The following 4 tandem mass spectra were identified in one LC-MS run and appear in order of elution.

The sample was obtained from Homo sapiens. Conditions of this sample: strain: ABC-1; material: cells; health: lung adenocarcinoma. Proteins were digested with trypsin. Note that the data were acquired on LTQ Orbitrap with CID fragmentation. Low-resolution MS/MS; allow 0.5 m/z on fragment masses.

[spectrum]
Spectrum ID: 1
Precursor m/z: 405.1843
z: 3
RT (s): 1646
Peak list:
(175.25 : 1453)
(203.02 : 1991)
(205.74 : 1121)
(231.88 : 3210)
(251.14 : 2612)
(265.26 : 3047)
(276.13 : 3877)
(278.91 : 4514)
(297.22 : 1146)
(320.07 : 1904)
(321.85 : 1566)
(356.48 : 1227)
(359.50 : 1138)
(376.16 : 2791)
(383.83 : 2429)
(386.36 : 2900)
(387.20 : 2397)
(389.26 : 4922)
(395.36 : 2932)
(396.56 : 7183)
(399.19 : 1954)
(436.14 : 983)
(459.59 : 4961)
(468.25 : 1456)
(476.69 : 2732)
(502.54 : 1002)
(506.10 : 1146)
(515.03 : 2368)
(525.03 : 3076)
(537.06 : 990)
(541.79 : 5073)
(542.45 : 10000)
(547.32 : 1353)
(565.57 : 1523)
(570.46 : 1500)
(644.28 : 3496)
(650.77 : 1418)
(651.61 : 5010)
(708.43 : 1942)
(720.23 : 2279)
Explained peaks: 175.25 -> y1, 436.14 -> y3, 708.43 -> y6, 541.79 -> y10++, 203.02 -> b2, 506.10 -> b5 or y9++, 399.19 -> precursor-H2O+++
Peptide candidates: {"MASSENGTNFR": 0.90}

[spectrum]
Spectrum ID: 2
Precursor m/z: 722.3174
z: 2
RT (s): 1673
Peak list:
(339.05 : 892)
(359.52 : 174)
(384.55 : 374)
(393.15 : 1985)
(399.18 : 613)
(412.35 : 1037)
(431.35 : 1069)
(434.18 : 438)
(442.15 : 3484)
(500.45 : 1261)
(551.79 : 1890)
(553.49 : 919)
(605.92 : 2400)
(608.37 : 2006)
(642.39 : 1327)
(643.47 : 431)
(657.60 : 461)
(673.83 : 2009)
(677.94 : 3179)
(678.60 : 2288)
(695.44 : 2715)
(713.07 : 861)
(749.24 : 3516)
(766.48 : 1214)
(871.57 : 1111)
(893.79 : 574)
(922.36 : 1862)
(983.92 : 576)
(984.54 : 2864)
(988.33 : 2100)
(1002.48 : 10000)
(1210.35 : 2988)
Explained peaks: 434.18 -> y4, 749.24 -> y7, 1002.48 -> y10, 442.15 -> b4, 695.44 -> b7, 766.48 -> b8, 984.54 -> y10-H2O
Peptide candidates: {"SQPEPGVADEDQTA": 0.90}

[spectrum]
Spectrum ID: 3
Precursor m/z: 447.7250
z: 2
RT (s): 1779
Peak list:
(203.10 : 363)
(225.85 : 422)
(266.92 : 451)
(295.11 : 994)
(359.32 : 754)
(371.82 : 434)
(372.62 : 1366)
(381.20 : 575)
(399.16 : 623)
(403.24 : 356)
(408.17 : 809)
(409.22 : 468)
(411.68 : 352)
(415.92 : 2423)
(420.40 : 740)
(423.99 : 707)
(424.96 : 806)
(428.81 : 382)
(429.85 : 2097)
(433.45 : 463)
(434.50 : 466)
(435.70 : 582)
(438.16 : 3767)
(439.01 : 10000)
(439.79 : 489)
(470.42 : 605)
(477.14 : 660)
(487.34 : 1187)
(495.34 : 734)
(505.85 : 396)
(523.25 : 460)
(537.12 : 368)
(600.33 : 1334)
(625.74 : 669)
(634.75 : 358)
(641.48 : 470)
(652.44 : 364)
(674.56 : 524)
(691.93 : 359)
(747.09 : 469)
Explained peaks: 359.32 -> y3, 487.34 -> y4, 600.33 -> y5, 295.11 -> b2, 408.17 -> b3, 439.01 -> precursor-H2O++
Peptide candidates: {"M(ox)FLKPQD": 0.99}

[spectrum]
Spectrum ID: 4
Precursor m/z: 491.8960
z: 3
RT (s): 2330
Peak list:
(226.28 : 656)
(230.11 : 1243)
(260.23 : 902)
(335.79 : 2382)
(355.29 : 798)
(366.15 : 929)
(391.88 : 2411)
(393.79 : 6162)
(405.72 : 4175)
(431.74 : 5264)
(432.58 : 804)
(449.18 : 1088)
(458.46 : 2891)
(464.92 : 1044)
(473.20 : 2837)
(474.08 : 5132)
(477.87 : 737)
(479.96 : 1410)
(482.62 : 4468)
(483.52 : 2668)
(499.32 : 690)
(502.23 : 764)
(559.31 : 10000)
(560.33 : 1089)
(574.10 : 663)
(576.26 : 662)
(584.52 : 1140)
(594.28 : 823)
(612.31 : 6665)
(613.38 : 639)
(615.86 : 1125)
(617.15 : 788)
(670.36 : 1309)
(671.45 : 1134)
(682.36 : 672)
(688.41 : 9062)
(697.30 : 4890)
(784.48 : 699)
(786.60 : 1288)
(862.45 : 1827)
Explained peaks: 502.23 -> y4, 559.31 -> y5, 688.41 -> y6, 862.45 -> y7, 431.74 -> y7++, 499.32 -> b4, 612.31 -> b5, 393.79 -> b6++, 458.46 -> b7++, 615.86 -> b10++, 226.28 -> y2-H2O, 355.29 -> y3-H2O, 670.36 -> y6-H2O, 335.79 -> y6-H2O++, 594.28 -> b5-H2O, 449.18 -> b7-H2O++, 477.87 -> b8-H2O++, 560.33 -> y5 isotope, 613.38 -> b5 isotope
Peptide candidates: {"DHVFLC[+71.0371]EGEEPK": 0.90}